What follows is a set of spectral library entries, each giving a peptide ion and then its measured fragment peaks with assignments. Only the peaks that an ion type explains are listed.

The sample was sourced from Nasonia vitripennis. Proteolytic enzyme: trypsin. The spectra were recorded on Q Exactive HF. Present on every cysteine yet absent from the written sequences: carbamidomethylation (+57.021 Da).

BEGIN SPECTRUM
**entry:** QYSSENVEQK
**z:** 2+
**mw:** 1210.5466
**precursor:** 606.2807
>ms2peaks
84.045 <14> = Imm-E-H2O
84.081 <27> = Imm-K-NH3
101.071 <24> = a1
102.055 <12> = Imm-E
129.102 <54> = y1-H2O
130.086 <21> = y1-NH3
136.076 <24> = Imm-Y
147.076 <13> = internal SS-CO
147.113 <48> = y1
157.060 <7> = internal SS-H2O
175.071 <9> = internal SS
199.070 <14> = internal SE-H2O
217.081 <9> = internal SE
257.160 <20> = y2-H2O
258.144 <38> = y2-NH3
264.134 <67> = a2
274.118 <22> = b2-H2O
275.101 <18> = b2-NH3
275.171 <36> = y2
292.130 <12> = b2
362.134 <15> = b3-NH3
379.159 <6> = b3
386.202 <34> = y3-H2O
404.214 <30> = y3
418.159 <6> = internal SSEN
503.281 <16> = y4
597.274 <100> = p-H2O²⁺
617.326 <39> = y5
691.270 <17> = b6-H2O
728.359 <7> = y6-H2O
729.343 <7> = y6-NH3
746.369 <28> = y6
790.335 <17> = b7-H2O
833.397 <34> = y7
903.401 <8> = y8-NH3
919.378 <22> = b8-H2O
920.428 <90> = y8
1047.433 <9> = b9-H2O
1083.491 <7> = y9
END SPECTRUM
Conf.: confident

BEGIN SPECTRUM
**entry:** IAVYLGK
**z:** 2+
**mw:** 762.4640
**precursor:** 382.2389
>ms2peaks
72.081 <7> = Imm-V
84.081 <4> = Imm-K-NH3
86.097 <100> = Imm-L/I
129.102 <9> = y1-H2O
130.086 <4> = y1-NH3
136.075 <8> = Imm-Y
147.112 <8> = y1
157.133 <20> = a2
185.128 <19> = b2
186.124 <2> = y2-H2O
204.134 <17> = y2
235.145 <2> = internal VY-CO
249.161 <2> = internal YL-CO
263.138 <5> = internal VY
277.155 <1> = internal YL
317.218 <14> = y3
334.174 <7> = internal AVY
480.281 <10> = y4
579.349 <14> = y5
650.387 <13> = y6
END SPECTRUM
Conf.: confident